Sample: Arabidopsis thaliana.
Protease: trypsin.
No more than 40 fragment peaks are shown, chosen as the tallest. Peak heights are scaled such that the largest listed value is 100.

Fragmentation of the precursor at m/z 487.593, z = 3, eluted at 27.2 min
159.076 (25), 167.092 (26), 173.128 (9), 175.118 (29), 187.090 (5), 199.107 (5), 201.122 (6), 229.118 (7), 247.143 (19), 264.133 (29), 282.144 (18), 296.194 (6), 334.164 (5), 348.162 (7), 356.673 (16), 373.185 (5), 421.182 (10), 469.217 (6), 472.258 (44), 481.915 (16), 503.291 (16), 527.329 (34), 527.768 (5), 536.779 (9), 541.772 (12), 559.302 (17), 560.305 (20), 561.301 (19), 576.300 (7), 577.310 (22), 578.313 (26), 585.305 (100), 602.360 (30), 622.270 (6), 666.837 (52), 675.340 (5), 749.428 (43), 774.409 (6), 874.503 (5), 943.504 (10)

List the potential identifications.
KYPEH(+57.02)FVINTR
Certainty: 90%

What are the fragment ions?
{"y1": 175.12, "internal-FV": 247.14, "b5-NH3++": 348.16, "b5++": 356.67, "y3-NH3": 373.19, "internal-PEH(+57.02)": 421.18, "y7++": 472.26, "prec-NH3+++": 481.92, "y4": 503.29, "b8-NH3++": 527.77, "y8++": 536.78, "y9-H2O++": 576.30, "y9++": 585.31, "y5": 602.36, "y10++": 666.84, "y6": 749.43, "y7": 943.50}

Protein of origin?
FHA domain-containing protein FHA2 (FHA2, Q9SFV2), residues 293 to 303 (other genes whose proteins hold it: 1).

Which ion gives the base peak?
The peak at m/z 585.305 is assigned to y9++, which represents the last 9 residues (PEHFVINTR), charge 2+.

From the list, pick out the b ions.
b5.